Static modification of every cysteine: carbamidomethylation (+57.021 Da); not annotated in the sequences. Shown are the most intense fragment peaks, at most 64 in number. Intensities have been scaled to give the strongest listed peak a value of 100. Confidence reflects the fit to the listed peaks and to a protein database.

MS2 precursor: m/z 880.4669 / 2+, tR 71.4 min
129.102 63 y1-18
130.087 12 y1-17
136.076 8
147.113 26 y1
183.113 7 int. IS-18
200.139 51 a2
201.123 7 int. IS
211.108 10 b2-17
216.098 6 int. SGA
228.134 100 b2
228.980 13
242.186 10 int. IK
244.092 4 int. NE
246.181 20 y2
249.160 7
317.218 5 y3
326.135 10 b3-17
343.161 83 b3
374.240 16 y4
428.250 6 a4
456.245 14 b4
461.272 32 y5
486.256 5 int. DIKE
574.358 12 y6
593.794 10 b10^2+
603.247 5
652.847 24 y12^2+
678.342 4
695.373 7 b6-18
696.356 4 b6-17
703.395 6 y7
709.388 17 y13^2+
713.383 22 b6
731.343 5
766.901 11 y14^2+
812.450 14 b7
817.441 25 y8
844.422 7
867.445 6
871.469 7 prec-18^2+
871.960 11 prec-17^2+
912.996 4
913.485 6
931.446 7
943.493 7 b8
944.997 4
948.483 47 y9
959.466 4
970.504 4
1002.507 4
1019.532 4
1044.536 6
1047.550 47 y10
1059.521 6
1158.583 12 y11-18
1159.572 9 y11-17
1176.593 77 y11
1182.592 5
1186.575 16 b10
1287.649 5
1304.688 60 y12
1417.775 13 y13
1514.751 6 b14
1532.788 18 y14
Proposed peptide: NLDIKEVMNEISGAVK
Chance of being right: 0.99
Explained intensity: 89% | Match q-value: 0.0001 | Residues whose order the peaks leave open: N1-L2

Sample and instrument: Conditions of this sample: organism: Metallosphaera javensis; material: whole cells; treatment: none (host monoculture). The proteins had been digested by trypsin. For these measurements the instrument was Orbitrap Exploris 480 and fragmentation was done by HCD.